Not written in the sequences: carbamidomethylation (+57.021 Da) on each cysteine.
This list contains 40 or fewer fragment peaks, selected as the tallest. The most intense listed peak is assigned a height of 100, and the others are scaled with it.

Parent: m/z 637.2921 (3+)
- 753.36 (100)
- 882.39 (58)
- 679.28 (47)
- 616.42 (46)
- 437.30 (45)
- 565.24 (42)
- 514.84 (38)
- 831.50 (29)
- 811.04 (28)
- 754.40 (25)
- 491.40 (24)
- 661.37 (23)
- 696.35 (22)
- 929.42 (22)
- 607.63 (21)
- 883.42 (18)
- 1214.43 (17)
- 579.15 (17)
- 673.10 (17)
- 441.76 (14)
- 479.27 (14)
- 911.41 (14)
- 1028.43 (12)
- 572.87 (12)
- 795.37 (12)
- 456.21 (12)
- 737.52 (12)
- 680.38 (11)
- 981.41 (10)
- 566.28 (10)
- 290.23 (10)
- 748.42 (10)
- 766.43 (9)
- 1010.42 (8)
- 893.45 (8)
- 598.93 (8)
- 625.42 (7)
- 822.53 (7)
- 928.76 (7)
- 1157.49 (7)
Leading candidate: TFDTTISYVEGMQFDR (confident, 99%)
Modifications: none
Chemical formula: C84H124N20O29S
Calculated mass: 1908.8564 Da
Precursor error: -1.0 ppm
Bonds covered: 10 of 15
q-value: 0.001
Species: Borreliella burgdorferi
Observed mass: 1908.854 Da
Order not shown by the fragments: T1-F2, D3-I6, D15-R16
Peak labels: 753.36: y6+; 882.39: y7+; 679.28: b6+; 616.42: y10++; 437.30: y3+; 565.24: y4+; 514.84: b9++; 831.50: y14++; 811.04: b14++; 754.40: y6+ M+1; 491.40: y8++; 661.37: b6-H2O+; 696.35: y5+; 929.42: b8+; 883.42: y7+ M+1; 1214.43: b11+ or y10-NH3+; 579.15: b10++; 673.10: y11++ or b12++; 441.76: y7++; 911.41: b8-H2O+; 1028.43: b9+; 572.87: y9++; 456.21: b8-H2O++; 737.52: b13++; 680.38: b6+ M+1; 981.41: y8+; 290.23: y2+; 748.42: b7-H2O+; 766.43: b7+; 1010.42: b9-H2O+; 598.93: b11-H2O++; 822.53: y14-H2O++; 1157.49: b10+

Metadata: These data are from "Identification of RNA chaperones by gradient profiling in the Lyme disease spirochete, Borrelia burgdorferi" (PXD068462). The origin of the sample is Borreliella burgdorferi. Recorded for this sample: run type: fraction series; strain: B31-5A4; material: cell lysate; medium: BSK-II medium; extract: glycerol gradient 10-40% fraction; fraction: fraction 7. Protein cleavage by trypsin. Acquired on LTQ Orbitrap Velos with CID. Low-resolution MS/MS; allow 0.5 m/z on fragment masses.